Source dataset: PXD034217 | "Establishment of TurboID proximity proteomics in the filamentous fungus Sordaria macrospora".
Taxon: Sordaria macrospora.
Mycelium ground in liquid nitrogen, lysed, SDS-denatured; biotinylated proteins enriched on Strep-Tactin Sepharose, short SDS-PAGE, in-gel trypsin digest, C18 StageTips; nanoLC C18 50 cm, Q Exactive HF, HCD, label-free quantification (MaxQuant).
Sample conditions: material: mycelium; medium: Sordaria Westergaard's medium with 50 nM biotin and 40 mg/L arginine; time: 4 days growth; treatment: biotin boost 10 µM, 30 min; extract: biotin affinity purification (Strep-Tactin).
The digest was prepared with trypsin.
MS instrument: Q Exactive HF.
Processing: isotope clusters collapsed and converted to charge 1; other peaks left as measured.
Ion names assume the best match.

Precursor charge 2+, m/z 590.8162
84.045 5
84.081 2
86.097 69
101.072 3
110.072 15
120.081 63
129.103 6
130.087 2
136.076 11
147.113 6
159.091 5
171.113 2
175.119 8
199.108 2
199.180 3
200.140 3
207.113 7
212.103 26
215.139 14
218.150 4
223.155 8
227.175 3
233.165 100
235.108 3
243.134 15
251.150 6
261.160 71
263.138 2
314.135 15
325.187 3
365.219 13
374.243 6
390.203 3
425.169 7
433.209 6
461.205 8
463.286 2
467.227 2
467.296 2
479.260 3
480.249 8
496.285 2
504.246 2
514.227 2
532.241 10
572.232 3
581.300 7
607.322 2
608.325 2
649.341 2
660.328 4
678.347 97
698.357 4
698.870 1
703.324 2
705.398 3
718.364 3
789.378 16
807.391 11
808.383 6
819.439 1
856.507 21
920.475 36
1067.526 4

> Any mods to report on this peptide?
No, there is none to report.

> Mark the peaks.
84.045 is immonium E-H2O, 84.081 is immonium K-NH3, 86.097 is immonium L/I, 120.081 is immonium F, 129.103 is y1-H2O, 130.087 is y1-NH3, 147.113 is y1, 171.113 is PT-CO internal, 199.108 is PT internal, 200.140 is y2-H2O, 215.139 is LE-CO internal, 218.150 is y2, 233.165 is a2, 243.134 is LE internal, 261.160 is b2, 314.135 is PTD internal, 365.219 is y3, 374.243 is b3, 390.203 is FLE internal, 461.205 is PTDF internal, 480.249 is y4, 532.241 is PTDFA internal, 581.300 is y5, 678.347 is y6, 789.378 is y7-H2O, 807.391 is y7, 920.475 is y8

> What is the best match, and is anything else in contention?
LFLEPTDFAK [0.99]